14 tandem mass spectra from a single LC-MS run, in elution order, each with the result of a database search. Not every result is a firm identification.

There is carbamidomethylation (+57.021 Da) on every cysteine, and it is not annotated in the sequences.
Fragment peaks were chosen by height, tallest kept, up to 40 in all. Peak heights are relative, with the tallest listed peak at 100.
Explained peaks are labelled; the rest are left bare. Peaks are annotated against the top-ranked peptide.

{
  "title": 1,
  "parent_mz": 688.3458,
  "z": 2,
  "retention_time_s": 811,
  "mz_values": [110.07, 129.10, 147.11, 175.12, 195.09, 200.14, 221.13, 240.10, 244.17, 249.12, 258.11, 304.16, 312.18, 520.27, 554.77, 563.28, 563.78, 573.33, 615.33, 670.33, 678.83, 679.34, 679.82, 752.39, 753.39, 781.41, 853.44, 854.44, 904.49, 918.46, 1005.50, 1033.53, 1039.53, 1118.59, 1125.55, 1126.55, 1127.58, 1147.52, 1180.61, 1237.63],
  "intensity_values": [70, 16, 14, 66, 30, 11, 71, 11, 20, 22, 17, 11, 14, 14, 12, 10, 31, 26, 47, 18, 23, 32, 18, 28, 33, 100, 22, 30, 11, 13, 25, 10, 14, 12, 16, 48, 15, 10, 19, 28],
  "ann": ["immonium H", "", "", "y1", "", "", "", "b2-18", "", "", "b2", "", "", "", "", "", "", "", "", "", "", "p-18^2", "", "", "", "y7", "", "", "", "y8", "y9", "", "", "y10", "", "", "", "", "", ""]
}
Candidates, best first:
#1 EQLSHPAHFGPR	high
Probable second peptide in the scan: TFSGQTHGFVHR, 2+, precursor 687.34. Ions: b2 249.12, y2 312.18, y5 615.33, y6 752.39, y7 853.44, y10 1125.55

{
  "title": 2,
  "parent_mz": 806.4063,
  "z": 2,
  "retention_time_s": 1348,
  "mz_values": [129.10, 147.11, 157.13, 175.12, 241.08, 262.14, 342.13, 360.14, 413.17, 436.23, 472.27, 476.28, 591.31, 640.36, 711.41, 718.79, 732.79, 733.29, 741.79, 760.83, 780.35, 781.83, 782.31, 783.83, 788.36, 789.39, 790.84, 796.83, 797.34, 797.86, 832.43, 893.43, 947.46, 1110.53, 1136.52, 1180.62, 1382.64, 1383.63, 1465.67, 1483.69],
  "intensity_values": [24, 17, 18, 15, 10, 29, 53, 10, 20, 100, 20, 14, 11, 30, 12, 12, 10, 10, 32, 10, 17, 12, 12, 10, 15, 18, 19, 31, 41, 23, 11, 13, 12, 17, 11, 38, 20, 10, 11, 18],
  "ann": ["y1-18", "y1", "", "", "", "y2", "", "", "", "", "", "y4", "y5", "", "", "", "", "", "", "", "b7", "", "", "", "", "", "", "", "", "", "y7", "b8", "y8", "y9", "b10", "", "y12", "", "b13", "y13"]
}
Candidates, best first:
#1 KTGSQYDIQDTIDK	high

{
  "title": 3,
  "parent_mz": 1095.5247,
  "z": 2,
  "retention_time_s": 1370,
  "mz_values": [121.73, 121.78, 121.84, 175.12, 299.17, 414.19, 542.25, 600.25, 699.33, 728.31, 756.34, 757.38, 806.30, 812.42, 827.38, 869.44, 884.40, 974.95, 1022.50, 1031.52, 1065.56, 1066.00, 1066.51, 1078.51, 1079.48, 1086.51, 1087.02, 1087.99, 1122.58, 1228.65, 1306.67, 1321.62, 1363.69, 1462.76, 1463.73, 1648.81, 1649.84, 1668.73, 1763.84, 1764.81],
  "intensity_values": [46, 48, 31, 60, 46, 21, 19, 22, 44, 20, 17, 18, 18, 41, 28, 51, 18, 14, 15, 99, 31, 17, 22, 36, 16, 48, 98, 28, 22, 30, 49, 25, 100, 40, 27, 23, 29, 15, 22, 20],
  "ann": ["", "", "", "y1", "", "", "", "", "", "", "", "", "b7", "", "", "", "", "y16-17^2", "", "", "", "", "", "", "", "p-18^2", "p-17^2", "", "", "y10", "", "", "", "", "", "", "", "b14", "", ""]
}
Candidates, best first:
#1 SHHGEEERPEFVAYPHLR	low

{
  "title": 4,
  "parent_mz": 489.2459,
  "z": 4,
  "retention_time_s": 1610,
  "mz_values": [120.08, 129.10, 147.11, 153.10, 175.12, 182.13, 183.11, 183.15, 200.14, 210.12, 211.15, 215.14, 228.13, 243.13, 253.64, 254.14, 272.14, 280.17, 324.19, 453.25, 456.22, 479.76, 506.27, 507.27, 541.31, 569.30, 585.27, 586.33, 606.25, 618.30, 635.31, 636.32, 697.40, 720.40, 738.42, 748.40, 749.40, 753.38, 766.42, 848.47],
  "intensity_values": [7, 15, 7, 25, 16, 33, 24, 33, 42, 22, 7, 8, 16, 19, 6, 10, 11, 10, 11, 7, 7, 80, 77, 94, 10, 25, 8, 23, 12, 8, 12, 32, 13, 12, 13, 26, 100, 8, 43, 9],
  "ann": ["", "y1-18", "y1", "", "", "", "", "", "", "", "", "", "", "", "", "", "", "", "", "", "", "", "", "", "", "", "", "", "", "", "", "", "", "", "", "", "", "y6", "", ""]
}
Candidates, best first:
#1 LKETEDELDKYSENLK	low

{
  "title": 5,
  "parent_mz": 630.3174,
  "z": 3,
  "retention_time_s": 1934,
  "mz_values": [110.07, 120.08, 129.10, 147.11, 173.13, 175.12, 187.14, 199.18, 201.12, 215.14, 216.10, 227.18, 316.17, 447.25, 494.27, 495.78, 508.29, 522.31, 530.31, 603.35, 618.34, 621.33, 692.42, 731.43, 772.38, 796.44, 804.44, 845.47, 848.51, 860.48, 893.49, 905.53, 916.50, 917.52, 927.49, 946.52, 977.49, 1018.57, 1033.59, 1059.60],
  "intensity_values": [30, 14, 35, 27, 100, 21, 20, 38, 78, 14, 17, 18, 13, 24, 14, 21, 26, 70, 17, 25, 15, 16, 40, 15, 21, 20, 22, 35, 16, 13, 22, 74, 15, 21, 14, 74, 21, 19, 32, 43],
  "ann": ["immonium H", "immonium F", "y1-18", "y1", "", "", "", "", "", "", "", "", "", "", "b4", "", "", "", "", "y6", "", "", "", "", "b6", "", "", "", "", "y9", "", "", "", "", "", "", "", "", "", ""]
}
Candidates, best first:
#1 KDIHFMPCSGLTGANLK	low
#2 KDIHFMPCSGLTGANIK	very low
I/L variants: identical fragment masses.

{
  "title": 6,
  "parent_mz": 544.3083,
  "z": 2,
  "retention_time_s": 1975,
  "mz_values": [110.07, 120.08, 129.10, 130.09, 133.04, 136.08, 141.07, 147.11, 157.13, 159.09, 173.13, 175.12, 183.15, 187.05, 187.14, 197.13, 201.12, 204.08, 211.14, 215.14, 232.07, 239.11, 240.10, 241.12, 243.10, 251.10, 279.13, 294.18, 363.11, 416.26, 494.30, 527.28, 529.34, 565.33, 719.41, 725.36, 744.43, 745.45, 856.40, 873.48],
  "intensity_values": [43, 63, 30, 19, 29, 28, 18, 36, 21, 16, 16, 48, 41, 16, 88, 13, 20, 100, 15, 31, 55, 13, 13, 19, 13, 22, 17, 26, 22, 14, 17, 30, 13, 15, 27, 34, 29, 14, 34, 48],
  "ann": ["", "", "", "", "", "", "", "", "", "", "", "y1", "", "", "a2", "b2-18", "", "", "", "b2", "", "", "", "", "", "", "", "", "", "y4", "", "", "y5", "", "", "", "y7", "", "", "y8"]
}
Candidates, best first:
#1 TLESQLAAVR	very high

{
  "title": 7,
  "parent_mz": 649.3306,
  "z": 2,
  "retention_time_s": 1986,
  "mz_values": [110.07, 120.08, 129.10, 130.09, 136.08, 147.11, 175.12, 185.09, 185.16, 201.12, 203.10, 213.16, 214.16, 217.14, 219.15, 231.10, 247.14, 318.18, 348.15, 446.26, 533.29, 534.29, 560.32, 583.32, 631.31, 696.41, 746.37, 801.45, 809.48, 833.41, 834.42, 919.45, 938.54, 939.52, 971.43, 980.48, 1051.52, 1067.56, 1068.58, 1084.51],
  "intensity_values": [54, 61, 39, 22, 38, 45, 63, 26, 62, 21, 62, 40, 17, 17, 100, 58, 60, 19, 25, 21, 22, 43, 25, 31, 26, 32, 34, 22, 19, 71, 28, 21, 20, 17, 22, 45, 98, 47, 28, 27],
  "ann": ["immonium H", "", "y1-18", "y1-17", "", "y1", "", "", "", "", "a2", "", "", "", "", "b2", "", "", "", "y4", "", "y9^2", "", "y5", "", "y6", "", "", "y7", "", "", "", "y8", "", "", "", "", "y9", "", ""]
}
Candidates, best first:
#1 TEEEILHALDK	very high

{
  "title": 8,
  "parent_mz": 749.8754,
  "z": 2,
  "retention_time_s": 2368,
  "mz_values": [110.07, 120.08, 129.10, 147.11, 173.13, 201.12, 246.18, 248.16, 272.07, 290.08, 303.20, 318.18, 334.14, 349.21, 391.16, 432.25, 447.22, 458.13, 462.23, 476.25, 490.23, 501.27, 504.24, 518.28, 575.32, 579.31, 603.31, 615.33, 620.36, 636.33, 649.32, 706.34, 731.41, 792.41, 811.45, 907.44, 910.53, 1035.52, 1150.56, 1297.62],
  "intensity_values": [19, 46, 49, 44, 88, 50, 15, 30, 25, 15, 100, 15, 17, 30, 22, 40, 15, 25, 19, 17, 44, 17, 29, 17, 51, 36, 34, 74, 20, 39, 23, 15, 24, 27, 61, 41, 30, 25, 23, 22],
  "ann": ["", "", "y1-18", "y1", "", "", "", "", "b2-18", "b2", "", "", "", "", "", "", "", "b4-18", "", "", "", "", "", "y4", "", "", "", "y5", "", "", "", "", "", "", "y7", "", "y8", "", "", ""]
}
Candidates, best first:
#1 ECEGIVPVPLEEK	very high

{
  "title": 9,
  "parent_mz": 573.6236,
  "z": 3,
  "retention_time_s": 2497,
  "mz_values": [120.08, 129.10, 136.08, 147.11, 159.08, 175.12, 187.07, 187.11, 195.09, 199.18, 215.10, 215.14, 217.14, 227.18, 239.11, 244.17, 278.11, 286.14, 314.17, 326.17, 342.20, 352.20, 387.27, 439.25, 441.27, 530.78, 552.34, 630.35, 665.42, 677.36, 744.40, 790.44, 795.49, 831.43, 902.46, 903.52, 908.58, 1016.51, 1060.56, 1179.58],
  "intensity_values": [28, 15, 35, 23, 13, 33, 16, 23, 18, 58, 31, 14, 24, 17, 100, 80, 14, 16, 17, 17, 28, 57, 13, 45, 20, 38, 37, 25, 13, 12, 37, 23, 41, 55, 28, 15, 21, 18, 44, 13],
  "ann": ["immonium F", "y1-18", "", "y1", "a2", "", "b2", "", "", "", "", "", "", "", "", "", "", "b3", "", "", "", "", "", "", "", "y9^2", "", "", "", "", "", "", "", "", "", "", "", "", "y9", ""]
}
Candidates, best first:
#1 ADVMLEPFRPGVMEK	high

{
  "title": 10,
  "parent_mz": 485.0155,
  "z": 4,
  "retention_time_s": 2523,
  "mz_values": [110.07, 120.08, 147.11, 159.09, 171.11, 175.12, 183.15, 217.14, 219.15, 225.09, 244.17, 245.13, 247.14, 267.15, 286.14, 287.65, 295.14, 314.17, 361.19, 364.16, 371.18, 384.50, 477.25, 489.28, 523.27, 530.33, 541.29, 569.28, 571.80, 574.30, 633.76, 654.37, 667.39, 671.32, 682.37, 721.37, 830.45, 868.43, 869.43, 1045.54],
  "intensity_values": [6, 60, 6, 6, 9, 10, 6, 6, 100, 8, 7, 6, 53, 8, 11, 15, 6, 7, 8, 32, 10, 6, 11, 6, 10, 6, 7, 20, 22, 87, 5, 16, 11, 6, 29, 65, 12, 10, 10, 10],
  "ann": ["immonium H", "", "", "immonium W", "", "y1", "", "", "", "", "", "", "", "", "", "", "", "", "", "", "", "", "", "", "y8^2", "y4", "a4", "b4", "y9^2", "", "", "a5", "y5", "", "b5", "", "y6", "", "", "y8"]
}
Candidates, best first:
#1 REPWLLPSQYHEIIR	very high
Probable second peptide in the scan: VFFPLCGK, 2+, precursor 484.26. Ions: y1 147.11, b2 247.14, y3 364.16, y4 477.25, y5 574.30, y6 721.37, y7 868.43

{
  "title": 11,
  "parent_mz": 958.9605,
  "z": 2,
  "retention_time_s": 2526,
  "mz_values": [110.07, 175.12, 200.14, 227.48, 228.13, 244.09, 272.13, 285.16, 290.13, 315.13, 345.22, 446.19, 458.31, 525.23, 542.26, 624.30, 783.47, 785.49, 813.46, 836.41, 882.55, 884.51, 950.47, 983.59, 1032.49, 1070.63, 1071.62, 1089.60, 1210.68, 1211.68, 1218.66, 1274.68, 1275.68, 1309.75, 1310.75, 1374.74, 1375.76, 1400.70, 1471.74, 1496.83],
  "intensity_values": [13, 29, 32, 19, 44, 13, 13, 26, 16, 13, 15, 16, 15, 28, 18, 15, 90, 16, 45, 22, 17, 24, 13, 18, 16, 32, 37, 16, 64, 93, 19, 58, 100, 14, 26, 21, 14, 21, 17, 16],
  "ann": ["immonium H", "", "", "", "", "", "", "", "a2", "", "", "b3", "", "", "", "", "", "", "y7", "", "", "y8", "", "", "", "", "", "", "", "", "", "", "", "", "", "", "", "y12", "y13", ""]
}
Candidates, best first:
#1 WMQACENLAPFHTALK	high

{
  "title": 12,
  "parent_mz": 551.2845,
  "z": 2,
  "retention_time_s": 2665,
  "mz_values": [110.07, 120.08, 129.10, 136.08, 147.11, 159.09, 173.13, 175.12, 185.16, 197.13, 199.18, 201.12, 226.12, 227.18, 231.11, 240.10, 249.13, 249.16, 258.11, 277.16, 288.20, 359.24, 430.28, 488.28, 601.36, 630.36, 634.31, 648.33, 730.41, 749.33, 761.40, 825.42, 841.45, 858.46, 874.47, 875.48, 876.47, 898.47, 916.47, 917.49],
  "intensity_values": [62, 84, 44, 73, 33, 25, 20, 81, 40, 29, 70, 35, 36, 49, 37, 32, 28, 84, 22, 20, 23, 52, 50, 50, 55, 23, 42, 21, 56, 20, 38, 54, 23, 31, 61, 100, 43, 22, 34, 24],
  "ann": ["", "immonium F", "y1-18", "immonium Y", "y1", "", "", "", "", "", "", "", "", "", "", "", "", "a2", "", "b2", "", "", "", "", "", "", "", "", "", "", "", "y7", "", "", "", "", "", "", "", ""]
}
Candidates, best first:
#1 YIATDFMLK	high

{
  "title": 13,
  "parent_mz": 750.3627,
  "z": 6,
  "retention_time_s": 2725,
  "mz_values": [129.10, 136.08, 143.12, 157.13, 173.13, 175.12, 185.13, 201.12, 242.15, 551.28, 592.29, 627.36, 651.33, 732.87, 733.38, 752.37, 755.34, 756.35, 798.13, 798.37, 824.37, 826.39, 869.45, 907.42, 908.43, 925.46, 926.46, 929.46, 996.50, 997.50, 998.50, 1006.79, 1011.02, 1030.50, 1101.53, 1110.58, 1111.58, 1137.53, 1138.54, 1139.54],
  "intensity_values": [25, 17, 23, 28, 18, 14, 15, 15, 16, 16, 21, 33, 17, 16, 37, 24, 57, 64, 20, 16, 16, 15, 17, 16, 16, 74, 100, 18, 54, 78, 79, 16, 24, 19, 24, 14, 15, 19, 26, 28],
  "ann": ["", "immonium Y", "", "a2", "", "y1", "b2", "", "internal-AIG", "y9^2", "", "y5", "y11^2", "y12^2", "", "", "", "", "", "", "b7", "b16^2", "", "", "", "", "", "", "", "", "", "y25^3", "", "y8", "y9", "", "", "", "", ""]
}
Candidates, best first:
#1 ALCNHEVTVTAIGIGDMFHEKHESENLYSIACDKPQQVR	high

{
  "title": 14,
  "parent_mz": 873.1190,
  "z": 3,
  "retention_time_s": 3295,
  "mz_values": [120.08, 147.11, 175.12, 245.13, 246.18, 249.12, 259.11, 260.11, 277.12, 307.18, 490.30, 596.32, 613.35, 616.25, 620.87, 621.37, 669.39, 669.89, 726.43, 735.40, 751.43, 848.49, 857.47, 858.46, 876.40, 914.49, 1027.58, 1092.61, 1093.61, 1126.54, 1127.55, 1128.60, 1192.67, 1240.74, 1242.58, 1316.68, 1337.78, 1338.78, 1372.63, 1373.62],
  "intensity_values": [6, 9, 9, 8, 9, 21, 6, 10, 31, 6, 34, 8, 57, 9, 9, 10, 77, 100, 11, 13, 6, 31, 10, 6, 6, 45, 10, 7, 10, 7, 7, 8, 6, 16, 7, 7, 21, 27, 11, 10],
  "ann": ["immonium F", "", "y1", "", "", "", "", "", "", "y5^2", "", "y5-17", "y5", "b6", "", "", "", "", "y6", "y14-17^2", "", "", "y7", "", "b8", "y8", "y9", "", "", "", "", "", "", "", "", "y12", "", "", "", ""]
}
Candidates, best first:
#1 TDEGNVLFSPAGISTTIGMLPPMIR	high

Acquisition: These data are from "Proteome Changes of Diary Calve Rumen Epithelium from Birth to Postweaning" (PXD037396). Organism: Bos taurus. Recorded for this sample: strain: Holstein; material: rumen epithelium. Proteolysis was carried out with trypsin. Tandem mass spectra were obtained on Q Exactive HF by means of HCD fragmentation.